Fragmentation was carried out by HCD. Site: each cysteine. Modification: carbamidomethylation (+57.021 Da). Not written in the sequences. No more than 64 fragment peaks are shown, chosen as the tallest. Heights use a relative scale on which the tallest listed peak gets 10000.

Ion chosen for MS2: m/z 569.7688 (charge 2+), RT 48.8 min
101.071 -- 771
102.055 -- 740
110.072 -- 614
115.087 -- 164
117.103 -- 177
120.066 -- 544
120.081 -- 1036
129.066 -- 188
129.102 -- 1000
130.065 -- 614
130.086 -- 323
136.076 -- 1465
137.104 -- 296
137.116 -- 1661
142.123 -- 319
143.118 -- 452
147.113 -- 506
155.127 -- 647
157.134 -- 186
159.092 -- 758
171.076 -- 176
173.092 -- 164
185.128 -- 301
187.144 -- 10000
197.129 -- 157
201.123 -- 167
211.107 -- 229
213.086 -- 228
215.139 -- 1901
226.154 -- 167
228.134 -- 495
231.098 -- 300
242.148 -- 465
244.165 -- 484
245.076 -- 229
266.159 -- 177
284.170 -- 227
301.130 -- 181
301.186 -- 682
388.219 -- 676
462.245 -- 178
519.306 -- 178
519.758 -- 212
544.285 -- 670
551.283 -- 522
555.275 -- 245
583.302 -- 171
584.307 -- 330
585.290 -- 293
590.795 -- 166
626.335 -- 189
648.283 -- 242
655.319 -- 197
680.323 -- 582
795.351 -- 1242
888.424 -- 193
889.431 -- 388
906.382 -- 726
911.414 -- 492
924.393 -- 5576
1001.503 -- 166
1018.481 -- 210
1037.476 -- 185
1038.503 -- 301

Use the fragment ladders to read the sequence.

Since the precursor at m/z 569.7688 has charge 2+, its neutral mass is 1137.523 Da.

y ladder from the C-terminus, baseline water + proton = 19.018:
y1 147.113: +128.095 = K
y2 244.165: +97.052 = P
y3 301.186: +57.021 = G
y4 388.219: +87.033 = S
y5 551.283: +163.064 = Y
y6 680.323: +129.040 = E
y7 795.351: +115.028 = D
y8 924.393: +129.042 = E
y9 1037.476: +113.083 = L/I
Whole peptide (MH+) minus the last y ion: 101.05 = T

Match: TIEDEYSGPK, calculated mass 1137.519 Da. The steps do not tell L from I, so the letters chosen there are not shown by the ladders.

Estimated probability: 99%
Fragment assignments: 147.113 -> y1, 244.165 -> y2, 301.186 -> y3, 388.219 -> y4, 551.283 -> y5, 680.323 -> y6, 795.351 -> y7, 924.393 -> y8, 1037.476 -> y9, 215.139 -> b2, 129.102 -> y1-H2O, 130.086 -> y1-NH3, 226.154 -> y2-H2O, 906.382 -> y8-H2O, 197.129 -> b2-H2O, 187.144 -> a2, 245.076 -> ED internal, 102.055 -> imm E, 136.076 -> imm Y